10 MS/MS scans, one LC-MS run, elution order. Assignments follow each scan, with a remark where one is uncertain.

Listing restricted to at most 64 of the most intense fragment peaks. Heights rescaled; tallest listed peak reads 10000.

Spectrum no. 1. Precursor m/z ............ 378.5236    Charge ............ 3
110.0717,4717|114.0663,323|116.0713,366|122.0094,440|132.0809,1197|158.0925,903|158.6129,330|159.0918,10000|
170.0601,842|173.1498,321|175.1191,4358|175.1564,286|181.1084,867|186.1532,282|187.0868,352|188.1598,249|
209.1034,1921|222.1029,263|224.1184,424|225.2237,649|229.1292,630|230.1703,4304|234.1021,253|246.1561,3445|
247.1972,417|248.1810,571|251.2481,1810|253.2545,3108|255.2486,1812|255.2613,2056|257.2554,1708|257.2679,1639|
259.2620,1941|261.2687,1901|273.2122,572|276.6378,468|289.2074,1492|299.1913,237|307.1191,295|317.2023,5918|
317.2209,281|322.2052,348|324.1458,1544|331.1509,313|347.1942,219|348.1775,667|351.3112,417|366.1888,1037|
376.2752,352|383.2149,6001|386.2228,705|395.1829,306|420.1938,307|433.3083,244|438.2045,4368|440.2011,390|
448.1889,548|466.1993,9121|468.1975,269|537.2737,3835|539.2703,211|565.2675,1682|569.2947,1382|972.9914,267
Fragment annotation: 175.1191 [y1 +R], 246.1561 [y2 +A], 383.2149 [y3 +H], 569.2947 [y4 +W], 317.2023 [b1 +[+229.1629]-S], 466.1993 [b2 +C[+45.9877]], 565.2675 [b3 +V], 158.0925 [y1-NH3], 229.1292 [y2-NH3], 366.1888 [y3-NH3], 276.6378 [y4-NH3++], 448.1889 [b2-H2O], 289.2074 [a1], 438.2045 [a2], 537.2737 [a3], 181.1084 [int(HA-CO)], 209.1034 [int(HA)], 324.1458 [int(WH)], 395.1829 [int(WHA)], 110.0717 [immonium H], 159.0918 [immonium W], 230.1703 [whole tag]
Ranked matches:
1. [+229.1629]-SC[+45.9877]VWHAR | probable
Protein match: Ran-binding protein 1 c (KIW84_012648, A0A9D5BI24)
Taxon: Pisum sativum

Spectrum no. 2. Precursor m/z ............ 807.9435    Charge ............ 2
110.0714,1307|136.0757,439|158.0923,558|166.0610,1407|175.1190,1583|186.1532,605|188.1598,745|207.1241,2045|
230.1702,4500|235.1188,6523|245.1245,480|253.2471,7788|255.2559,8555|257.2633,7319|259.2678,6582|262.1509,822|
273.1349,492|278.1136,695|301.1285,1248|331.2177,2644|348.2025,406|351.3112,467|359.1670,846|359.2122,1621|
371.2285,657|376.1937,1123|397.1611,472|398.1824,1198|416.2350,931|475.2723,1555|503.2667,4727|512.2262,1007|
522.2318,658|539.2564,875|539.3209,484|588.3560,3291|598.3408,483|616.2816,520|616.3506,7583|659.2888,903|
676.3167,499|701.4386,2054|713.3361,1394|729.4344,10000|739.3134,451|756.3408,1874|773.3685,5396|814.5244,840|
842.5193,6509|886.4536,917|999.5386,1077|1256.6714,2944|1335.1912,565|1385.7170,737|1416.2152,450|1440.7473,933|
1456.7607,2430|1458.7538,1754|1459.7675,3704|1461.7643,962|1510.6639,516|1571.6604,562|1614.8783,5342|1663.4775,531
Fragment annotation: 175.1190 [y1 +R], 262.1509 [y2 +S], 376.1937 [y3 +N], 539.2564 [y4 +Y], 676.3167 [y5 +H], 773.3685 [y6 +P], 886.4536 [y7 +L], 999.5386 [y8 +L], 1256.6714 [y11 +GSL], 359.2122 [b1 +[TMT6plex]-E], 416.2350 [b2 +G], 503.2667 [b3 +S], 616.3506 [b4 +L], 729.4344 [b5 +L], 842.5193 [b6 +L], 158.0923 [y1-NH3], 245.1245 [y2-NH3], 359.1670 [y3-NH3], 522.2318 [y4-NH3], 659.2888 [y5-NH3], 756.3408 [y6-NH3], 598.3408 [b4-H2O], 331.2177 [a1], 475.2723 [a3], 588.3560 [a4], 701.4386 [a5], 814.5244 [a6], 1614.8783 [parent], 207.1241 [int(PH-CO)], 235.1188 [int(PH)], 273.1349 [int(HY-CO)], 278.1136 [int(YN)], 301.1285 [int(HY)], 348.2025 [int(LPH)], 371.2285 [int(GSLL)], 398.1824 [int(PHY)], 512.2262 [int(PHYN)], 110.0714 [immonium H], 136.0757 [immonium Y], 230.1702 [whole tag]
Ranked matches:
1. [TMT6plex]-EGSLLLPHYNSR | possible
2. [TMT6plex]-EGSILLPHYNSR | possible
These differ only by I and L, which have the same mass.

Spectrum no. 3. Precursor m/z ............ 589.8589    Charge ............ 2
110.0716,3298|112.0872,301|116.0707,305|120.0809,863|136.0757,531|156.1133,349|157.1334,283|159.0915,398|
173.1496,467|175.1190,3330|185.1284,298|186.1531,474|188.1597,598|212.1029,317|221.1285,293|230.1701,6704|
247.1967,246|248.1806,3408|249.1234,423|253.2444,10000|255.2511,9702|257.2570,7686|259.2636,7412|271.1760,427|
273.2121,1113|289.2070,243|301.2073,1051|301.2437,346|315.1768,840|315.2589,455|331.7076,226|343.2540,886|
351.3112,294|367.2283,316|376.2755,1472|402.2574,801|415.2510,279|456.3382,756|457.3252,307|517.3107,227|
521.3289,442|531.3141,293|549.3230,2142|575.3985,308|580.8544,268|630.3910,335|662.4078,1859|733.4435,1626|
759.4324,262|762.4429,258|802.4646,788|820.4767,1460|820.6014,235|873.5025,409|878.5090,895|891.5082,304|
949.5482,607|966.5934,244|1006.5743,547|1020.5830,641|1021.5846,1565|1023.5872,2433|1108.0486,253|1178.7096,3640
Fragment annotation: 175.1190 [y1 +R], 517.3107 [y5], 630.3910 [y6 +L], 878.5090 [y8 +TF], 301.2073 [b1 +[TMT6plex]-A], 402.2574 [b2 +T], 549.3230 [b3 +F], 662.4078 [b4 +L], 733.4435 [b5 +A], 820.4767 [b6 +S], 891.5082 [b7 +A], 271.1760 [y2-NH3], 531.3141 [b3-H2O], 802.4646 [b6-H2O], 873.5025 [b7-H2O], 273.2121 [a1], 521.3289 [a3], 580.8544 [parent-H2O++], 1178.7096 [parent], 112.0872 [immonium R-NH3], 120.0809 [immonium F], 230.1701 [whole tag]
Ranked matches:
1. [TMT6plex]-ATFLASAIR | confident
Matched intensity: 33%
Protein match: Thylakoid lumenal 29 kDa protein (KIW84_022219, A0A9D4YA34)
Taxon: Pisum sativum

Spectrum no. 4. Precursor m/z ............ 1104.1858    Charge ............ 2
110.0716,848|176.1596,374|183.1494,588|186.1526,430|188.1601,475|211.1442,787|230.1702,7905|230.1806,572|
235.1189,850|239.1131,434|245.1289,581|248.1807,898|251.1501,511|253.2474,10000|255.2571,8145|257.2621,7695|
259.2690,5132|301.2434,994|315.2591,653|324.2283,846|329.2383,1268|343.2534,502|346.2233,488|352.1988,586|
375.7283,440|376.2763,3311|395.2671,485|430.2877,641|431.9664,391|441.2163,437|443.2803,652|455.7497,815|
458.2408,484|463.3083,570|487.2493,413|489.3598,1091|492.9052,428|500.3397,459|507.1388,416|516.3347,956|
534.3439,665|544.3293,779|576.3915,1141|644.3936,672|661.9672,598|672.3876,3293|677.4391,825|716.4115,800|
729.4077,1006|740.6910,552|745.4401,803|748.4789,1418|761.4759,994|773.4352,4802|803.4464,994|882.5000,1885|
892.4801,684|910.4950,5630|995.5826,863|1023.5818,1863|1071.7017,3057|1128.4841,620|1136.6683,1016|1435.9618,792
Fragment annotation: 376.2763 [y1 +K[TMT6plex]], 489.3598 [y2 +L], 576.3915 [y3 +S], 677.4391 [y4 +T], 748.4789 [y5 +A], 1071.7017 [y8 +PIL], 329.2383 [b1 +[TMT6plex]-V], 443.2803 [b2 +N], 544.3293 [b3 +T], 672.3876 [b4 +Q], 773.4352 [b5 +T], 910.4950 [b6 +H], 1023.5818 [b7 +L], 1136.6683 [b8 +L], 892.4801 [b6-H2O], 301.2434 [a1], 516.3347 [a3], 644.3936 [a4], 745.4401 [a5], 882.5000 [a6], 995.5826 [a7], 324.2283 [int(LLP)], 352.1988 [int(THL)], 395.2671 [int(PILA)], 110.0716 [immonium H], 230.1702 [whole tag]
Ranked matches:
1. [TMT6plex]-VNTQTHLLPILATSLK[TMT6plex] | confident
Matched intensity: 48%
Protein match: Aspartyl aminopeptidase (KIW84_054054, A0A9D4WUR9)
Taxon: Pisum sativum

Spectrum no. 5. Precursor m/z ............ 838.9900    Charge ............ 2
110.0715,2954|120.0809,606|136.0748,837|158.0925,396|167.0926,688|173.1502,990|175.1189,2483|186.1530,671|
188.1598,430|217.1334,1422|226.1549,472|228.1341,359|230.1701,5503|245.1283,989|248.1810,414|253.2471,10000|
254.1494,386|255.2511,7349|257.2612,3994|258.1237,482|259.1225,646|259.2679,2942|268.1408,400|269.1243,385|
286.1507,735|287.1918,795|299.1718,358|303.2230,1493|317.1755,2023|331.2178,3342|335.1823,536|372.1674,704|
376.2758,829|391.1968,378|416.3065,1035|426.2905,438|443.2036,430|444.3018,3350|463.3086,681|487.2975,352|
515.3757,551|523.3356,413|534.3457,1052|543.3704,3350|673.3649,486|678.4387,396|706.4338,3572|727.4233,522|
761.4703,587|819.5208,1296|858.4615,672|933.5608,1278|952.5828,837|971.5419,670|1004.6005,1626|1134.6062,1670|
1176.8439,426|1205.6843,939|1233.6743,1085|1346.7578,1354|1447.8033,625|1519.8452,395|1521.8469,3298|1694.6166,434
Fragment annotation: 175.1189 [y1 +R], 487.2975 [y4 +AIQ], 858.4615 [y7 +NAW], 971.5419 [y8 +I], 1134.6062 [y9 +Y], 1233.6743 [y10 +V], 1346.7578 [y11 +L], 331.2178 [b1 +[TMT6plex]-T], 444.3018 [b2 +L], 543.3704 [b3 +V], 706.4338 [b4 +Y], 819.5208 [b5 +I], 933.5608 [b6 +N], 1004.6005 [b7 +A], 158.0925 [y1-NH3], 286.1507 [y2-NH3], 426.2905 [b2-H2O], 303.2230 [a1], 416.3065 [a2], 515.3757 [a3], 678.4387 [a4], 299.1718 [int(INA)], 372.1674 [int(NAW)], 391.1968 [int(YIN)], 443.2036 [int(NAWA)], 136.0748 [immonium Y], 230.1701 [whole tag]
Ranked matches:
1. [TMT6plex]-TLVYINAWAIQR | confident
Matched intensity: 43%
Protein match: Cytochrome P450 71A1 (KIW84_053466, A0A9D4WSV0)
Taxon: Pisum sativum

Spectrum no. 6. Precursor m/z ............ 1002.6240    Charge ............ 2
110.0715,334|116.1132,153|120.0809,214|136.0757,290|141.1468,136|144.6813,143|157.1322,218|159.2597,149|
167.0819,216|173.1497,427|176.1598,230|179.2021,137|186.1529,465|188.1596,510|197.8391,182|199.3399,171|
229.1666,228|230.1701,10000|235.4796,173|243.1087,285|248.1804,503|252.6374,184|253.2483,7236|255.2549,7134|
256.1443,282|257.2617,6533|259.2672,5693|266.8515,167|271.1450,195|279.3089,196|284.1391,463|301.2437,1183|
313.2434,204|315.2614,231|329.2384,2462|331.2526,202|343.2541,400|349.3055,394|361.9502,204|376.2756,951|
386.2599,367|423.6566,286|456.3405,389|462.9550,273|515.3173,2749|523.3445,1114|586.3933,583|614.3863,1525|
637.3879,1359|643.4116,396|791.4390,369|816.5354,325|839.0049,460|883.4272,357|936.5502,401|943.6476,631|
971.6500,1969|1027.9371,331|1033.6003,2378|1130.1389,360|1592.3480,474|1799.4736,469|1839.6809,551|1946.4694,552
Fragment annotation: 376.2756 [y1 +K[TMT6plex]], 523.3445 [y2 +F], 637.3879 [y3 +N], 936.5502 [y5 +WL], 1033.6003 [y6 +P], 329.2384 [b1 +[TMT6plex]-V], 515.3173 [b2 +W], 614.3863 [b3 +V], 971.6500 [b4 +K[TMT6plex]], 301.2437 [a1], 586.3933 [a3], 943.6476 [a4], 643.4116 [int(WVK[TMT6plex])], 120.0809 [immonium F], 230.1701 [whole tag]
Ranked matches:
1. [TMT6plex]-VWVK[TMT6plex]PWLNFK[TMT6plex] | confident
Matched intensity: 41%

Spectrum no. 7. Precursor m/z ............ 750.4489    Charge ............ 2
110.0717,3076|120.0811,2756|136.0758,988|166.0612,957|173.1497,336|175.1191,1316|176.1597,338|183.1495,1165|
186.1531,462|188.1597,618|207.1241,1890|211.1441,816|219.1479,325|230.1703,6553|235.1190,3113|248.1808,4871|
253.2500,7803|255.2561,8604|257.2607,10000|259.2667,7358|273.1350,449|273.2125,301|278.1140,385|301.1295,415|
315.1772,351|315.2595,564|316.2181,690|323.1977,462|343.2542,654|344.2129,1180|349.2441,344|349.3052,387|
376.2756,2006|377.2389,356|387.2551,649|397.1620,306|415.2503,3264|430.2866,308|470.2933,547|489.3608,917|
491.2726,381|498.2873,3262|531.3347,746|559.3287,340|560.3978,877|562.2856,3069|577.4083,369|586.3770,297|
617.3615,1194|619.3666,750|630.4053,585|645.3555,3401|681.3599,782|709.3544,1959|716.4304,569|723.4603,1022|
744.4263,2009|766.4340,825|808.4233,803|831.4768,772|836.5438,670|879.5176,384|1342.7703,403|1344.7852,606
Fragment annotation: 175.1191 [y1 +R], 377.2389 [b1 +[TMT6plex]-F], 619.3666 [b3 +LE], 766.4340 [b4 +F], 879.5176 [b5 +I], 491.2726 [y4-NH3], 349.2441 [a1], 110.0717 [immonium H], 120.0811 [immonium F], 230.1703 [whole tag]
Ranked matches:
1. [TMT6plex]-FLEFILPHVR | probable
Matched intensity: 16%
Protein match: Enoyl reductase (ER) domain-containing protein (KIW84_046206, A0A9D4XLA9)
Taxon: Pisum sativum

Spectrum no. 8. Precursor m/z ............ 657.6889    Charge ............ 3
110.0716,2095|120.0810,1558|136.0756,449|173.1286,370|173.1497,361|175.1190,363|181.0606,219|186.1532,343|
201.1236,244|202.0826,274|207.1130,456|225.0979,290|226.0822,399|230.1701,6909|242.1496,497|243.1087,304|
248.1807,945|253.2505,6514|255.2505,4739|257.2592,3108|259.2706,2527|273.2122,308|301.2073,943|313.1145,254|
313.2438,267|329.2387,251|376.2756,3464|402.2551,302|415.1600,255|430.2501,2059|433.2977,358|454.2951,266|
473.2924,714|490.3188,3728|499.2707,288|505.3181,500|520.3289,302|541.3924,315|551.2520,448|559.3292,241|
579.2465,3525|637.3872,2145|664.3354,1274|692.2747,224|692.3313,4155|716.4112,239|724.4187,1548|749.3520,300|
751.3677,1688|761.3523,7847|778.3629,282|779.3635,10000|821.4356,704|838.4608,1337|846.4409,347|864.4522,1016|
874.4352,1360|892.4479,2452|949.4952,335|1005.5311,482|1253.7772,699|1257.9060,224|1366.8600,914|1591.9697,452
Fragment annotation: 376.2756 [y1 +K[+229.1629]], 490.3188 [y2 +N], 637.3872 [y3 +F], 724.4187 [y4 +S], 838.4608 [y5 +N], 301.2073 [b1 +[+229.1629]-A], 430.2501 [b2 +E], 579.2465 [b3 +C[+45.9877]], 692.3313 [b4 +L], 779.3635 [b5 +S], 892.4479 [b6 +I], 1005.5311 [b7 +L], 473.2924 [y2-NH3], 821.4356 [y5-NH3], 949.4952 [y6-NH3], 761.3523 [b5-H2O], 874.4352 [b6-H2O], 273.2122 [a1], 402.2551 [a2], 551.2520 [a3], 664.3354 [a4], 751.3677 [a5], 864.4522 [a6], 173.1286 [int(LS-CO)], 201.1236 [int(LS)], 202.0826 [int(NS)], 242.1496 [int(LQ)], 243.1087 [int(QN)], 120.0810 [immonium F], 230.1701 [whole tag]
Ranked matches:
1. [+229.1629]-AEC[+45.9877]LSILQNSFNK[+229.1629] | probable
Protein match: leucine--tRNA ligase (KIW84_054755, A0A9D5AIW8)
Taxon: Pisum sativum

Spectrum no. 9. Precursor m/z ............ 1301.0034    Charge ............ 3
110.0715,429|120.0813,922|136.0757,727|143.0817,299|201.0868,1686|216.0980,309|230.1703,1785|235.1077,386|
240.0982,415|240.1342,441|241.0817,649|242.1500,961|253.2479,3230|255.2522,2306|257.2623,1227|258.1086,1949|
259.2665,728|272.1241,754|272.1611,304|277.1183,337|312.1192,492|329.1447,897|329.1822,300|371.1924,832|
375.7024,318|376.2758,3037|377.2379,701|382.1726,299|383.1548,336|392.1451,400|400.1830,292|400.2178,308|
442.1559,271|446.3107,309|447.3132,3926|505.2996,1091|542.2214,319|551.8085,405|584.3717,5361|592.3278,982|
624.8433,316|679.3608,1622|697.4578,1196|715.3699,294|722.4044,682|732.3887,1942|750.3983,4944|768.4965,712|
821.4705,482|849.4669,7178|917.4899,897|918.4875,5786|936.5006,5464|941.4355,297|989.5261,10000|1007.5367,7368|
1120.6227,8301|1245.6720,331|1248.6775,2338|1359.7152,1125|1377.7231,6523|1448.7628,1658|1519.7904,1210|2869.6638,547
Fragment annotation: 376.2758 [y1 +K[+229.1629]], 447.3132 [y2 +A], 584.3717 [y3 +H], 697.4578 [y4 +I], 768.4965 [y5 +A], 917.4899 [y6 +C[+45.9877]], 1245.6720 [y9 +TNL], 377.2379 [b1 +[+229.1629]-F], 505.2996 [b2 +Q], 592.3278 [b3 +S], 679.3608 [b4 +S], 750.3983 [b5 +A], 849.4669 [b6 +V], 936.5006 [b7 +S], 1007.5367 [b8 +A], 1120.6227 [b9 +L], 1248.6775 [b10 +Q], 1377.7231 [b11 +E], 1448.7628 [b12 +A], 1519.7904 [b13 +A], 732.3887 [b5-H2O], 918.4875 [b7-H2O], 989.5261 [b8-H2O], 1359.7152 [b11-H2O], 722.4044 [a5], 821.4705 [a6], 143.0817 [int(AA)], 201.0868 [int(EA)], 216.0980 [int(QS)], 235.1077 [int(AY)], 240.0982 [int(QE-H2O)], 242.1500 [int(LQ)], 258.1086 [int(QE)], 272.1241 [int(EAA)], 272.1611 [int(SAL)], 277.1183 [int(FE)], 329.1447 [int(QEA)], 329.1822 [int(TNL)], 371.1924 [int(LQE)], 392.1451 [int(FED)], 400.1830 [int(QEAA)], 400.2178 [int(SALQ)], 110.0715 [immonium H], 120.0813 [immonium F], 136.0757 [immonium Y], 230.1703 [whole tag]
Ranked matches:
1. [+229.1629]-FQSSAVSALQEAAEAYLVGLFEDTNLC[+45.9877]AIHAK[+229.1629] | probable

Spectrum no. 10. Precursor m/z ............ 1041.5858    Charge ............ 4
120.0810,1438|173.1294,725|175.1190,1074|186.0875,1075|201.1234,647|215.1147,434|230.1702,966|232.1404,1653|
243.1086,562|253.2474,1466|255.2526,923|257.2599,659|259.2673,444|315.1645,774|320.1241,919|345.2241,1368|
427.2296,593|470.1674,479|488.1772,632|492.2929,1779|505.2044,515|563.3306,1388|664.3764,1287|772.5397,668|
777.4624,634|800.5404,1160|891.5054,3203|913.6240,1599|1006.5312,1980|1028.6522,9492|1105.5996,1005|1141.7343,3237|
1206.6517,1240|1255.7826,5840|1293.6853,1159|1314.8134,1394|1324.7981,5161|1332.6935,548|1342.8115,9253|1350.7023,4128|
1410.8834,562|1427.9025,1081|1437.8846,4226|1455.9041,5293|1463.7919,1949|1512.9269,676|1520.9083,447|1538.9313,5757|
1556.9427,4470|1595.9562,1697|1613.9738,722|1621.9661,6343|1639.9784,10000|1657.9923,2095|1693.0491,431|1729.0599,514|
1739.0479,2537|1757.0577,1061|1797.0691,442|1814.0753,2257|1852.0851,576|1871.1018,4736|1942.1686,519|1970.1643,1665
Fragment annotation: 175.1190 [y1 +R], 232.1404 [y2 +G], 345.2241 [y3 +L], 492.2929 [y4 +F], 563.3306 [y5 +A], 664.3764 [y6 +T], 777.4624 [y7 +L], 891.5054 [y8 +N], 1006.5312 [y9 +D], 1105.5996 [y10 +V], 1206.6517 [y11 +T], 1293.6853 [y12 +S], 1350.7023 [y13 +G], 1463.7919 [y14 +L], 800.5404 [b3 +[TMT6plex]-K[TMT6plex]NV], 913.6240 [b4 +L], 1028.6522 [b5 +D], 1141.7343 [b6 +I], 1255.7826 [b7 +N], 1342.8115 [b8 +S], 1455.9041 [b9 +L], 1556.9427 [b10 +T], 1657.9923 [b11 +T], 1757.0577 [b12 +V], 1814.0753 [b13 +G], 1871.1018 [b14 +G], 1970.1643 [b15 +V], 215.1147 [y2-NH3], 1332.6935 [y13-H2O], 1324.7981 [b8-H2O], 1437.8846 [b9-H2O], 1538.9313 [b10-H2O], 1639.9784 [b11-H2O], 1739.0479 [b12-H2O], 1797.0691 [b13-NH3], 772.5397 [a3], 1314.8134 [a8], 1427.9025 [a9], 1729.0599 [a12], 1942.1686 [a15], 173.1294 [int(SL-CO)], 186.0875 [int(GQ)], 201.1234 [int(SL)], 243.1086 [int(GQG)], 315.1645 [int(INS)], 320.1241 [int(GFD)], 120.0810 [immonium F], 230.1702 [whole tag]
Ranked matches:
1. [TMT6plex]-K[TMT6plex]NVLDINSLTTVGGVIGQGFDILGSTVDNLTAFLGR | confident
Matched intensity: 87%

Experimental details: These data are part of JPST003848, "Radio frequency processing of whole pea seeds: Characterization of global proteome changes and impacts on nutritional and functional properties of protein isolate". The biological source of the sample is Lathyrus oleraceus subsp. oleraceus. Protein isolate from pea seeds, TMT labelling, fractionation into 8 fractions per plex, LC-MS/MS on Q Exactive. Recorded for this sample: material: seed protein isolate. Proteins were proteolysed with trypsin. Acquired on Q Exactive.